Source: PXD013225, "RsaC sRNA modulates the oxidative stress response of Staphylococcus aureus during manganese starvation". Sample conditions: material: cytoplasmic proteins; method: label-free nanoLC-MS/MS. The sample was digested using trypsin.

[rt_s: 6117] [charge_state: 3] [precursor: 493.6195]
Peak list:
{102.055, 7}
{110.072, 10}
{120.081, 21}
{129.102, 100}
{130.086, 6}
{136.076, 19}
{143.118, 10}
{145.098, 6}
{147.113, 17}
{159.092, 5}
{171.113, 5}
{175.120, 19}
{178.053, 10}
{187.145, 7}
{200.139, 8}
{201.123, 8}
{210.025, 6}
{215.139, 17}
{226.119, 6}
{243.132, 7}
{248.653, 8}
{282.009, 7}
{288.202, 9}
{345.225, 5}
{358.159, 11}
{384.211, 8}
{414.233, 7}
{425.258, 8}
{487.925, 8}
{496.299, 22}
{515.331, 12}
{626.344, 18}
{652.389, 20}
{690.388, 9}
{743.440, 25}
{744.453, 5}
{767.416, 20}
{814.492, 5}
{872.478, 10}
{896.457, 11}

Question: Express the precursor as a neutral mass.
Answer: 1477.837 Da, calculated as (m/z − 1.00728) × 3.

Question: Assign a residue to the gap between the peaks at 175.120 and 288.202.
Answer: The residue matching the gap of 113.082 is leucine or isoleucine (L/I), residue mass 113.084.

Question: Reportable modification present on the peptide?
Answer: Yes, specifically deamidation on N7.

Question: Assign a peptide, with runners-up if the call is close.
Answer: VKKNIEN[+0.9840]GVAHIR
How sure: 99%

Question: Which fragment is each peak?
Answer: 175.120 (y1); 288.202 (y2); 425.258 (y3); 496.299 (y4); 248.653 (y4^2); 652.389 (y6); 767.416 (y7); 384.211 (y7^2); 896.457 (y8); 626.344 (y11^2); 690.388 (y12^2); 414.233 (b7^2); 358.159 (IEN[+0.9840] internal); 102.055 (immonium E); 110.072 (immonium H)

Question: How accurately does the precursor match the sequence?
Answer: Computed m/z 493.6194, giving +0.1 ppm error.

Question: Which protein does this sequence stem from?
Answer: Small ribosomal subunit protein uS11 (rpsK, P66356), residues 12 to 24.

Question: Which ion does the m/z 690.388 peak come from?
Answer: The ion observed at m/z 690.388 is y12^2. It represents the last 12 residues (KKNIENGVAHIR), charge 2+.